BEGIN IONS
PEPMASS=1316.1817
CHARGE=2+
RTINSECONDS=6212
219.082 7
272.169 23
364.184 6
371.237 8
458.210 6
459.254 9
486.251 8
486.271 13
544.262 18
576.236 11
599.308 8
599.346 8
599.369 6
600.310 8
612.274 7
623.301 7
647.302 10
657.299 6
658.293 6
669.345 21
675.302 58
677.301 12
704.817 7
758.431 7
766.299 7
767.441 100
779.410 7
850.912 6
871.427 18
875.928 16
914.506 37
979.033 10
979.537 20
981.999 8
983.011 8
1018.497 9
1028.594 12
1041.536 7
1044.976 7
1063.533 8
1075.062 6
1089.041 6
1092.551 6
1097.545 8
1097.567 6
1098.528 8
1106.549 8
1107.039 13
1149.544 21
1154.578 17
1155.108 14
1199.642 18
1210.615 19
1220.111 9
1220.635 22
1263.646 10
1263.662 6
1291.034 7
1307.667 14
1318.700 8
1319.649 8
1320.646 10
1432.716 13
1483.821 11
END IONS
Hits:
#1 IVTDDMPVFMGLIGDLFPALDVPR, 0.99
PTMs: none; Formula: C121H191N27O34S2; Matched intensity: 50%; Cleavages seen: 13 of 23; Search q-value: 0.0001; Neutral mass: 2630.349 Da; Order not shown by the fragments: I1-D5, P7-V8, G11-L12, G14-L16, P18-A19, P23-R24
Explained peaks: 272.169 [y2], 371.237 [y3], 486.271 [y4], 599.346 [y5], 767.441 [y7], 914.506 [y8], 1199.642 [y11], 979.033 [y18(2+)], 544.262 [b5], 675.302 [b6], 871.427 [b8], 1018.497 [b9], 1149.544 [b10], 1319.649 [b12], 1432.716 [b13], 657.299 [b6-18], 1307.667 [precursor-17(2+)], 979.537 [y18(2+) iso1], 1320.646 [b12 iso1]

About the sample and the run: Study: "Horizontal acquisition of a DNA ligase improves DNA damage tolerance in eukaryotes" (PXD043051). Biological source: Adineta vaga. Sample details: material: whole animal soluble protein extract. Proteins were proteolysed with trypsin. These spectra were measured on timsTOF Pro.